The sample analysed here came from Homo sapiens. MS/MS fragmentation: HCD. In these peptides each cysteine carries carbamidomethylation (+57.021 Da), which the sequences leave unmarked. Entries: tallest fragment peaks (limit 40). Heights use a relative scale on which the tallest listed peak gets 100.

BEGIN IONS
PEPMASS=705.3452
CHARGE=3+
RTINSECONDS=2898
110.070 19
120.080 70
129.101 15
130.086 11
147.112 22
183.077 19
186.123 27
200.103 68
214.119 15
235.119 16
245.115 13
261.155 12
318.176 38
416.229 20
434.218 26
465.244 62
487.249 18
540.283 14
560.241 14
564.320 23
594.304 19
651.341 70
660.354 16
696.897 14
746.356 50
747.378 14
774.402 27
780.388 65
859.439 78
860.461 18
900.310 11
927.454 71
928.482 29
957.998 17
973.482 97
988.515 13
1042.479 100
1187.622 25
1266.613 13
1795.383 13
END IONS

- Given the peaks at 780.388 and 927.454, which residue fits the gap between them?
  Between the peaks lies a gap of 147.066, matching phenylalanine (F), for which the residue mass is 147.068.

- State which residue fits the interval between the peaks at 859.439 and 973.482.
  That is a gap of 114.043, so it matches asparagine (N) (residue mass 114.043).

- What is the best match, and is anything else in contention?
  AQPHPSAGLNVDFESVFGNK
Confidence: 0.99

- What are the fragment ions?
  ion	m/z
imm(H)	110.070
imm(F)	120.080
y1-18	129.101
y1-17	130.086
y1	147.112
b2-17	183.077
NV-28 internal	186.123
b2	200.103
NV internal	214.119
PH internal	235.119
y2	261.155
y3	318.176
b4	434.218
y4	465.244
b10^2+	487.249
y6	651.341
b8	746.356
y7	780.388
b9	859.439
y8	927.454
b10	973.482
y9	1042.479

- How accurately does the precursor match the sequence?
  The error is -4.3 ppm, given a calculated m/z of 705.3482.

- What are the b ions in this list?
  b2, b4, b8, b9 and b10.